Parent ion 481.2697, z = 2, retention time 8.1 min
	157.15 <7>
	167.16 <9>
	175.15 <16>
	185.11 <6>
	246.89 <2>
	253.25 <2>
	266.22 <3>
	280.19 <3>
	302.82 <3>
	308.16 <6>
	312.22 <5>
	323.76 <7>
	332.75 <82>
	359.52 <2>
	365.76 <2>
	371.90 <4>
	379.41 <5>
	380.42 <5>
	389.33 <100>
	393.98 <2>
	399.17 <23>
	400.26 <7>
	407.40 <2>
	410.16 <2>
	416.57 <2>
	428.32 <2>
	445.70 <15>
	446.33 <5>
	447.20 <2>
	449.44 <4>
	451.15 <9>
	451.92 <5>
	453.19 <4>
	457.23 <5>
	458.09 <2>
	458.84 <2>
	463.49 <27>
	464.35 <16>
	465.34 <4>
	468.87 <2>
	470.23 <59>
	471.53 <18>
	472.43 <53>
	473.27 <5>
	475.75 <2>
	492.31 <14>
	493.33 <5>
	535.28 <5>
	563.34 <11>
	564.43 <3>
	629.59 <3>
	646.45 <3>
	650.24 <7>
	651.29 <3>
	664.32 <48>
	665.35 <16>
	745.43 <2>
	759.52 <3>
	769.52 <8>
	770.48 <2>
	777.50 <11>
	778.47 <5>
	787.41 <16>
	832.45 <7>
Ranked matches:
- ALLH[Carbamidomethyl]ASHR, probability 90%
PTMs: carbamidomethylation on H4; Theoretical neutral mass: 960.5253 Da; Error: -0.5 ppm; Share of listed intensity explained: 73%; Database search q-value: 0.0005; Order not fixed by the main ion series: none
What each peak is: 175.15 = y1, 312.22 = y2, 399.17 = y3, 470.23 = y4, 664.32 = y5, 332.75 = y5^2, 777.50 = y6, 389.33 = y6^2, 445.70 = y7^2, 185.11 = b2, 492.31 = b4, 563.34 = b5, 787.41 = b7, 453.19 = y4-17, 167.16 = b2-18, 280.19 = b3-18, 769.52 = b7-18, 535.28 = a5, 472.43 = prec-18^2, 400.26 = y3+i, 493.33 = b4+i, 564.43 = b5+i, 665.35 = y5+i, 770.48 = b7-18+i, 778.47 = y6+i

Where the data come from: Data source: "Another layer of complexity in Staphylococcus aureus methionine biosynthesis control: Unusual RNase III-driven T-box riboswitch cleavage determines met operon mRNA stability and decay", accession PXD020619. Sample from Staphylococcus aureus subsp. aureus str. Newman. Sample details: strain: Newman; material: cells; medium: chemically defined medium without methionine; treatment: methionine addition after methionine deprivation; dose: 10 mM methionine; time: 240 min after methionine addition; method: Orbitrap Elite, label-free. Protease: trypsin. The spectra were recorded with CID fragmentation. Fragments were measured at unit resolution, so match them within 0.5 m/z.